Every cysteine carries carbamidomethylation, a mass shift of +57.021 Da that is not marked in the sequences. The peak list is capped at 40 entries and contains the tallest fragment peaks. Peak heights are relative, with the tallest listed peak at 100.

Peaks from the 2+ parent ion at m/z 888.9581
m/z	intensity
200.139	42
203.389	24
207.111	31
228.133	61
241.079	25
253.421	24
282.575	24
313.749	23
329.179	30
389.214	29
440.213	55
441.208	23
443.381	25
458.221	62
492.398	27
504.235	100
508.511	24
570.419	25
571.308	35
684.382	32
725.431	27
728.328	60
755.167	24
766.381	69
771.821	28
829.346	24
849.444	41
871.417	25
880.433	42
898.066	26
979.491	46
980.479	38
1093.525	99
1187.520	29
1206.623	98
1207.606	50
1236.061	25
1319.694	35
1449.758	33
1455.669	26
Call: NLTEILNGGVYVDQNK (99%)
Chemical formula: C77H125N21O27
Intensity explained: 53%
Backbone bonds with an ion: 9 of 15
Measured neutral mass: 1775.902 Da
Annotated peaks:
504.235	y4
1093.525	y10
1206.623	y11
766.381	y6
458.221	b4
228.133	b2
440.213	b4-H2O
979.491	y9
880.433	prec-NH3++
200.139	a2
571.308	b5
1319.694	y12
684.382	b6
329.179	b3
389.214	y3

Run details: Recorded for this sample: run type: standard. Fragmentation mode: HCD. Source: synthetic peptides.